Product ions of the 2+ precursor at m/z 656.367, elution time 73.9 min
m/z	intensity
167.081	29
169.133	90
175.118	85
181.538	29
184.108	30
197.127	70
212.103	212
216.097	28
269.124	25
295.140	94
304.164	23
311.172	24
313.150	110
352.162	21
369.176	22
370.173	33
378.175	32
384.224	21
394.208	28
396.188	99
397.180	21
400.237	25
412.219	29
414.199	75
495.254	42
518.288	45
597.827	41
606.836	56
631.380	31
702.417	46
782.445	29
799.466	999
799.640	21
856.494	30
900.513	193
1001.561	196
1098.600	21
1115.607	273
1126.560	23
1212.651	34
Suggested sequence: VPNTTPALTIER
Confidence in the match: 0.99
Mods: none
Molecular formula: C57H98N16O19
Backbone bonds with an ion: 10 of 11
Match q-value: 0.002
Protein's organism: Mus musculus
Peptide ends: one end was not made by the enzyme
What each peak is:
175.118	y1+
304.164	y2+
518.288	y4+
631.380	y5+
702.417	y6+
799.466	y7+
400.237	y7++
900.513	y8+
1001.561	y9+
1115.607	y10+
1212.651	y11+
606.836	y11++
197.127	b2+
311.172	b3+
412.219	b4+
782.445	y7-NH3+
597.827	y11-H2O++
394.208	b4-H2O+
495.254	b5-H2O+
169.133	a2+
384.224	a4+
184.108	PN-CO internal
212.103	PN internal
216.097	NT internal
295.140	PNT-H2O internal
313.150	PNT internal
414.199	PNTT internal

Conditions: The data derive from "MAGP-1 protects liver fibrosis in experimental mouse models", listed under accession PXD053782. Sample: Mus musculus. Sample conditions: material: liver extracellular matrix scaffold; genotype: wild type (Mfap2+/+ littermate); treatment: carbon tetrachloride (CCl4) injection; time: 8 weeks of CCl4; extract: decellularized insoluble matrix, in-solution digest. Protease used: trypsin. Run on LTQ Orbitrap Elite, fragmented with HCD.